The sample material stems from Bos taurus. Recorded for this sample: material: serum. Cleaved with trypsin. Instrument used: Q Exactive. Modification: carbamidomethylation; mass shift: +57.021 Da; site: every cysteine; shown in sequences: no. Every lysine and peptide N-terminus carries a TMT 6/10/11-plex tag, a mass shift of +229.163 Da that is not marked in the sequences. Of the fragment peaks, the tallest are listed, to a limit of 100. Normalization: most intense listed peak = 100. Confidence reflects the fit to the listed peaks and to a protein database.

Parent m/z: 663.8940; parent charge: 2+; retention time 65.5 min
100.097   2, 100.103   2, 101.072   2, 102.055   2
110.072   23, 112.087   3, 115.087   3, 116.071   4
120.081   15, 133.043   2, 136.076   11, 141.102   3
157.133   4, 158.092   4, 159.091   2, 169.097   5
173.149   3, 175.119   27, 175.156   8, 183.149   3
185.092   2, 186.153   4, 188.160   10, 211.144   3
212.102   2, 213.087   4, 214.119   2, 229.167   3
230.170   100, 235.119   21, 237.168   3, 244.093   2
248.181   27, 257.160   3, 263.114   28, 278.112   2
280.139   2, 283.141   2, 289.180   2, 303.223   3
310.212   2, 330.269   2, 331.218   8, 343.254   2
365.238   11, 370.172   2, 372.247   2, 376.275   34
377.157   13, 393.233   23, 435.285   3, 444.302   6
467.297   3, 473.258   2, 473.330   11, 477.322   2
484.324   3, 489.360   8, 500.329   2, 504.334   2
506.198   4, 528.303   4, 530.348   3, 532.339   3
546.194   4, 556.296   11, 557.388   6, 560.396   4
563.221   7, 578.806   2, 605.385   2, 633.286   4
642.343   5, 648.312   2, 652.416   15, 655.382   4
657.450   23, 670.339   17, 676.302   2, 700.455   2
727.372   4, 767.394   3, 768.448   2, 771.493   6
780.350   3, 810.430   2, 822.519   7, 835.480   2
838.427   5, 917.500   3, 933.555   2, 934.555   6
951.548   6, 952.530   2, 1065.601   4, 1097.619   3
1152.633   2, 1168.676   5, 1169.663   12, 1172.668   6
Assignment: YYNAPLK
Match probability: 60%
Alternative assignments: YYNPALK, probability 35%
The order of two neighbouring residues is in doubt.
Observed mass: 1325.773 Da
Peak assignments (top candidate):
376.275	y1
489.360	y2
657.450	y4
771.493	y5
934.555	y6
393.233	b1
556.296	b2
670.339	b3
838.427	b5
365.238	a1
528.303	a2
642.343	a3
810.430	a5
655.382	prec-NH3^2
283.141	internal NAP
136.076	Imm-Y
230.170	cleaved tag